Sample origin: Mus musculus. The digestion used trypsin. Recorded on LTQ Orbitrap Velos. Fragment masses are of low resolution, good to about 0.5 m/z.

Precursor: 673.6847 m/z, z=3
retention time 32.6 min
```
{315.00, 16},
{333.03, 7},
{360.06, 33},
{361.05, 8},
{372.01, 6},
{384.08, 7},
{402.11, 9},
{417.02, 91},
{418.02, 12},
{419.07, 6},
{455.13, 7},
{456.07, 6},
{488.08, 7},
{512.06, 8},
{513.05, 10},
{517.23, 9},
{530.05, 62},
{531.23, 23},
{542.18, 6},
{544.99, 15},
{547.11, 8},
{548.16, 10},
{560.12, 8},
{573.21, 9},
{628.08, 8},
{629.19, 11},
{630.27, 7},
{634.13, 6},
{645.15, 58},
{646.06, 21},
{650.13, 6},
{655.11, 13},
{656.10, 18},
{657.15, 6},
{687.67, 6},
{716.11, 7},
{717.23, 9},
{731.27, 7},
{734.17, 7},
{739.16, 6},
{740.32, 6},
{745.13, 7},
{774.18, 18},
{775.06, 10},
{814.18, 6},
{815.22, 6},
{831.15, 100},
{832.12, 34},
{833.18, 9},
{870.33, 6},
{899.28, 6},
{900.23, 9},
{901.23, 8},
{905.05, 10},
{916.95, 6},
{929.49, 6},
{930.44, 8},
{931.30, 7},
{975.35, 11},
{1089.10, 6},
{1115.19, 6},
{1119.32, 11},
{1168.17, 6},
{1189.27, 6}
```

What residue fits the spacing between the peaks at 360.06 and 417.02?
The distance between the peaks is 56.96, which fits the residue mass of glycine (G), 57.02.

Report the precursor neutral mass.
2018.032 Da, i.e. (m/z − 1.00728) × 3.

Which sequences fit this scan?
SVQSQGFKLNVWDIGGQR - 99%

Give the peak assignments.
360.06,y3
417.02,y4
645.15,y6
831.15,y7
930.44,y8
916.95,y16²⁺
315.00,b3
402.11,b4
734.17,b7
975.35,b9
488.08,b9²⁺
544.99,b10²⁺
687.67,b12²⁺
628.08,y6-NH3
814.18,y7-NH3
384.08,b4-H2O
716.11,b7-H2O
513.05,b5-NH3 or y5-NH3
530.05,b5 or y5
717.23,y12²⁺ or b7-NH3
361.05,y3+i
418.02,y4+i
646.06,y6+i
832.12,y7+i

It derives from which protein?
ADP-ribosylation factor-like protein 3 (Arl3, Q9WUL7), residues 55 to 72.